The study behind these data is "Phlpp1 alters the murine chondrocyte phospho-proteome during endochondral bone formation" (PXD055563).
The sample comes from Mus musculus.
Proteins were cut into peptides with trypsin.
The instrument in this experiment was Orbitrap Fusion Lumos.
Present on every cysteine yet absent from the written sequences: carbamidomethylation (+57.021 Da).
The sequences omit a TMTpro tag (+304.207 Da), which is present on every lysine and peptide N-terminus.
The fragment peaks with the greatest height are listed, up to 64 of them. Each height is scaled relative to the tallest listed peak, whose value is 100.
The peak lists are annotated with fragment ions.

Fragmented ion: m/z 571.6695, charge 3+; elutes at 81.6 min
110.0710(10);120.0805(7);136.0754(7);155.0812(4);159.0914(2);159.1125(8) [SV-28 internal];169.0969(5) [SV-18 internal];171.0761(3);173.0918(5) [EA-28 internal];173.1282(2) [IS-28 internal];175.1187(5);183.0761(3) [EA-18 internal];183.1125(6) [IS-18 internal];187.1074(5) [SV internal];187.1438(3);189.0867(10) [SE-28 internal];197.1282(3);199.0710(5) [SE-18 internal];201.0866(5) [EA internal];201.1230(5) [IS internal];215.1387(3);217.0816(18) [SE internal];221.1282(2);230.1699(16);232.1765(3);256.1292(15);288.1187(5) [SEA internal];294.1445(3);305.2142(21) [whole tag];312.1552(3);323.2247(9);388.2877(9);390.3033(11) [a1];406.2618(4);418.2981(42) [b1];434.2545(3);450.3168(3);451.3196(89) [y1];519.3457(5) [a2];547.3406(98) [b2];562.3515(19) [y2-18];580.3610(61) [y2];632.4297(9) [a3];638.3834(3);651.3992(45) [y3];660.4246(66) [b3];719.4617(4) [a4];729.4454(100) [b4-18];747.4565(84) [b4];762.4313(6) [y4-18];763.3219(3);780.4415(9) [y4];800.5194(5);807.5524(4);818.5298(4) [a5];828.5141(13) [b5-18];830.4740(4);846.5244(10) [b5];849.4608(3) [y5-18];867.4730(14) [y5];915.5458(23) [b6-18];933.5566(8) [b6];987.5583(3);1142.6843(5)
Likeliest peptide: IEISVSEAEK, 0.99
Modifications: only the fixed ones
Precursor mass error: +0.8 ppm
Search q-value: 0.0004
Order not fixed by the main ion series: none